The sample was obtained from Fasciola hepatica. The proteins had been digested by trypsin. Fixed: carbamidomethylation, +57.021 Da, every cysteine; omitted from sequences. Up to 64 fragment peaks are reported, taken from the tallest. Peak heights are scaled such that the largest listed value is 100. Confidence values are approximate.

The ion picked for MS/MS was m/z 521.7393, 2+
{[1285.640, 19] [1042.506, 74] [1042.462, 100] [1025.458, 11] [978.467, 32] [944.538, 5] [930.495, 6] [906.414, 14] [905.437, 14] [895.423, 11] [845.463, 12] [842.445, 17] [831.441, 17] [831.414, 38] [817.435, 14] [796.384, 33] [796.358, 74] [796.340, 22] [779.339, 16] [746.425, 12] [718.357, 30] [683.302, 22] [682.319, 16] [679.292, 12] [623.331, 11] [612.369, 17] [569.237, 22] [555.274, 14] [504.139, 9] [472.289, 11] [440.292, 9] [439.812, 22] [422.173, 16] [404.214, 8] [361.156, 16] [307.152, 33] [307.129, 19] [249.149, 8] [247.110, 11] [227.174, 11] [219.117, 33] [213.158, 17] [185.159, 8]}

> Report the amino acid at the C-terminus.
K (lysine).

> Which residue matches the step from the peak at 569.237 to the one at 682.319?
Between the peaks lies a gap of 113.082, matching leucine or isoleucine (L/I), for which the residue mass is 113.084.

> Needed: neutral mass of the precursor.
Using (m/z − 1.00728) × 2, the mass is 1041.464 Da.

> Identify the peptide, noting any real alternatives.
* M[+15.9949]VNLFDCK (prob. 99%)

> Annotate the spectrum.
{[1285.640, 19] [unassigned] [1042.506, 74] [unassigned] [1042.462, 100] [prec] [1025.458, 11] [unassigned] [978.467, 32] [unassigned] [944.538, 5] [unassigned] [930.495, 6] [unassigned] [906.414, 14] [unassigned] [905.437, 14] [unassigned] [895.423, 11] [y7] [845.463, 12] [unassigned] [842.445, 17] [unassigned] [831.441, 17] [unassigned] [831.414, 38] [unassigned] [817.435, 14] [unassigned] [796.384, 33] [unassigned] [796.358, 74] [y6] [796.340, 22] [unassigned] [779.339, 16] [y6-NH3] [746.425, 12] [unassigned] [718.357, 30] [unassigned] [683.302, 22] [unassigned] [682.319, 16] [y5] [679.292, 12] [unassigned] [623.331, 11] [unassigned] [612.369, 17] [unassigned] [569.237, 22] [y4] [555.274, 14] [unassigned] [504.139, 9] [unassigned] [472.289, 11] [unassigned] [440.292, 9] [unassigned] [439.812, 22] [unassigned] [422.173, 16] [y3] [404.214, 8] [unassigned] [361.156, 16] [b3] [307.152, 33] [unassigned] [307.129, 19] [unassigned] [249.149, 8] [unassigned] [247.110, 11] [b2] [227.174, 11] [unassigned] [219.117, 33] [a2] [213.158, 17] [unassigned] [185.159, 8] [unassigned]}